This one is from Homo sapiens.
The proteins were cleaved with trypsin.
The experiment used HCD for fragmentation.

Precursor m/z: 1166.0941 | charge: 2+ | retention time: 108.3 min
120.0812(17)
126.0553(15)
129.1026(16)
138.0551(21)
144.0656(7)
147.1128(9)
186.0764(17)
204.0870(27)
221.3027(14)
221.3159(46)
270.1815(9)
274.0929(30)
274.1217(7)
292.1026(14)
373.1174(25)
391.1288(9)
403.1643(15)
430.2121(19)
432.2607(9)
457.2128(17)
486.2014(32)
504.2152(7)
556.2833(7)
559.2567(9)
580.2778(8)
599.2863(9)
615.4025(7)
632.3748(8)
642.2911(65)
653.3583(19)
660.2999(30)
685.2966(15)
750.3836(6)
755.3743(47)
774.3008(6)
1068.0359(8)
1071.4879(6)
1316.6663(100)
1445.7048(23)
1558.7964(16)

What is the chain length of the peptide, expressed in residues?
Peptide length = 19 residues.

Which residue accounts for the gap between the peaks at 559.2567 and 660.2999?
Taking the difference yields 101.0432, in agreement with threonine (T), residue mass 101.0477.

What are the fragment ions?
147.1128 [y1 +K], 432.2607 [y3 +WV], 632.3748 [y5 +SL], 1316.6663 [y11], 1445.7048 [y12 +E], 1558.7964 [y13 +L], 270.1815 [b2 +[Carbamyl]-LL], 430.2121 [b3 +C[Carbamidomethyl]], 559.2567 [b4 +E], 660.2999 [b5 +T], 642.2911 [b5-H2O], 755.3743 [b6-H2O], 129.1026 [a1], 274.1217 [internal LC[Carbamidomethyl]], 373.1174 [internal C[Carbamidomethyl]ET-H2O], 391.1288 [internal C[Carbamidomethyl]ET], 403.1643 [internal LC[Carbamidomethyl]E], 504.2152 [internal LC[Carbamidomethyl]ET], 685.2966 [internal PGC[Carbamidomethyl]QLE]

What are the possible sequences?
{"[Carbamyl]-LLC[Carbamidomethyl]ETLLEPGC[Carbamidomethyl]QLESLWVK": "confident"}

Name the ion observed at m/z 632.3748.
The peak at m/z 632.3748 is y5: the last 5 residues (SLWVK), charge 1+.

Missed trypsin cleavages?
No.

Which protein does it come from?
Ribonuclease inhibitor (RNH1, P13489), residues 303 to 321.